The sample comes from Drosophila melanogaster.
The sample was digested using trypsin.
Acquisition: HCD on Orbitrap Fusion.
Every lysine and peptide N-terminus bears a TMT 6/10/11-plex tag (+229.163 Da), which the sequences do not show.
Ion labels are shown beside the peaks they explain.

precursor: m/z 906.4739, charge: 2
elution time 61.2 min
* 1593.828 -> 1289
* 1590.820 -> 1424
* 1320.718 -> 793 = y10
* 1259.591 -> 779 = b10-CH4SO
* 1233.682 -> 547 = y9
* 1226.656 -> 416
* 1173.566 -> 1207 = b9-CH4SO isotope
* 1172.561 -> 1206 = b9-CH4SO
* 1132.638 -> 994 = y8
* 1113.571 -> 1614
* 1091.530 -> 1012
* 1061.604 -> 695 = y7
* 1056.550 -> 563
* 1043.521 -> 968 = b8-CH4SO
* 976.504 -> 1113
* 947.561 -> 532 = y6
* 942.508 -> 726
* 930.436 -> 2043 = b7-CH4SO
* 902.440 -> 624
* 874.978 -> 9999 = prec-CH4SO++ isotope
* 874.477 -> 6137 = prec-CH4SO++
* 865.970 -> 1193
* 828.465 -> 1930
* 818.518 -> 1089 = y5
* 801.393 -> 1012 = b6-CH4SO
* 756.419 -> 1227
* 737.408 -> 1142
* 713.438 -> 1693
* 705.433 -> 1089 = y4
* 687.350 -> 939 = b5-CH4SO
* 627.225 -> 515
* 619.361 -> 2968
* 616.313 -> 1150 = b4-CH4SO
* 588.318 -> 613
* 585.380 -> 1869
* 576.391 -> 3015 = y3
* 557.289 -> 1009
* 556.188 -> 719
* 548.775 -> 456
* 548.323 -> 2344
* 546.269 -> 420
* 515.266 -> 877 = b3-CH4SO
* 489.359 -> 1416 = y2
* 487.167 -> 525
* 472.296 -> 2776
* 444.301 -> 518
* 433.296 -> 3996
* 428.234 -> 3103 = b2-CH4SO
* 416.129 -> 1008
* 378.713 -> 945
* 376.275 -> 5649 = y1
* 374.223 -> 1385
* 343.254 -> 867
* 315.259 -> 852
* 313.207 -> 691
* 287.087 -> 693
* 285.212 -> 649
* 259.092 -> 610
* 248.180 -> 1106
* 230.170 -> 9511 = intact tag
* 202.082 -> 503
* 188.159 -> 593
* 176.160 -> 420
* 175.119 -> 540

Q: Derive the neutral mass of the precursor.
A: From (m/z − 1.00728) × 2 we get 1810.933 Da.

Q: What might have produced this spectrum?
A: M[+15.9949]DSTANELESIK (0.99)

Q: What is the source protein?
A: Protein disulfide-isomerase (Pdi, P54399), residues 425 to 436.

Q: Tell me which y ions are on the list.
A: y1, y2, y3, y4, y5, y6, y7, y8, y9 and y10.